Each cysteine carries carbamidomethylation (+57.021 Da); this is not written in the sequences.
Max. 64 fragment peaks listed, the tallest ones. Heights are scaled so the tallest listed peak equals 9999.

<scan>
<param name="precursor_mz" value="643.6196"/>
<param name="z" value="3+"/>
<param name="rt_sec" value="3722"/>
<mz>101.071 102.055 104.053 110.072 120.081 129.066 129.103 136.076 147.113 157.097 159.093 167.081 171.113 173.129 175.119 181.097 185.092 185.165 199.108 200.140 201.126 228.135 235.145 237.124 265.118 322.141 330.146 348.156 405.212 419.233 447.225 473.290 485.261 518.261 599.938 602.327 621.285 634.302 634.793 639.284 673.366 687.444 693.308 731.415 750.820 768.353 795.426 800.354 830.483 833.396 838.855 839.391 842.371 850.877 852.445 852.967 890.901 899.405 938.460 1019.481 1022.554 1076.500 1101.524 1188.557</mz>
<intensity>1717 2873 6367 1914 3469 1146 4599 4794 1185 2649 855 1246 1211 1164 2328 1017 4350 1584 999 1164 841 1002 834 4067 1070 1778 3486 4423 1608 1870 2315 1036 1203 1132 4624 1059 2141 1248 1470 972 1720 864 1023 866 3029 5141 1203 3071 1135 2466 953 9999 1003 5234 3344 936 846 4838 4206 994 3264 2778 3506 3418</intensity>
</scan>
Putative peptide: MPTVDDGHGWCAEALNR
Certainty: 0.99
Not ruled out: none close
Modified residues: only the fixed ones | Molecular formula: C80H121N25O27S2 | Error: +3.3 ppm | Explained intensity: 34% | Bonds covered: 12 of 16 | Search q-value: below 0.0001 | Measured neutral mass: 1927.837 Da | Residues the ladder does not order: D6-H8, A14-N16
Peak labels:
- 102.055: imm. E
- 104.053: imm. M
- 110.072: imm. H
- 159.093: imm. W
- 175.119: y1
- 330.146: b3
- 473.290: y4
- 599.938: y16^3+
- 602.327: y5
- 673.366: y6
- 693.308: y12^2+
- 750.820: y13^2+
- 800.354: y14^2+
- 833.396: y7
- 842.371: y15-NH3^2+
- 850.877: y15^2+
- 890.901: y16-NH3^2+
- 899.405: y16^2+
- 1019.481: y8
- 1076.500: y9

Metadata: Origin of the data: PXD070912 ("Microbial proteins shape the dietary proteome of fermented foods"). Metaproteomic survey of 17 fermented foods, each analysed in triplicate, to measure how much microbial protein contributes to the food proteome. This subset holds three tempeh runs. Recorded for this sample: material: tempeh; extract: SDS lysate, S-Trap tryptic peptides. enzyme=trypsin. Which instrument and fragmentation? Orbitrap Exploris 480 and HCD.